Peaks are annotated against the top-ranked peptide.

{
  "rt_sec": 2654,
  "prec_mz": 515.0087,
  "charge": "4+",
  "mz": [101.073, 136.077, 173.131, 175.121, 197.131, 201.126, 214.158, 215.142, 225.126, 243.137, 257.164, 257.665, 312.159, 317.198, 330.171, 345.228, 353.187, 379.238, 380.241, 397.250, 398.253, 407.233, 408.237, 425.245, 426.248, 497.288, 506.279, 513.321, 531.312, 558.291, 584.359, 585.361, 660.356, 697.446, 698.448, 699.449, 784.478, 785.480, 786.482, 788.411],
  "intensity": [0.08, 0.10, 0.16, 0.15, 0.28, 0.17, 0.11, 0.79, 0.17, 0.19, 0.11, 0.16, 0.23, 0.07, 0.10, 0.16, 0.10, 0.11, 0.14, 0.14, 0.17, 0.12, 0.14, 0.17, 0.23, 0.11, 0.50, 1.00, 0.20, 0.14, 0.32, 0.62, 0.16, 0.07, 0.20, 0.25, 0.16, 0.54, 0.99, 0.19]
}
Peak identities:
- 175.121: y1
- 558.291: y10 2+
- 136.077: immonium Y
Best candidate: NHLIEDGYDEAMGARPLR, weak
Observed mass: 2056.006 Da

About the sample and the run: Conditions of this sample: material: bacterial cells; medium: meat simulation medium; time: exponential growth phase. The sample was digested using trypsin. The fragmentation method was HCD, and the measurements were made on Q Exactive HF-X.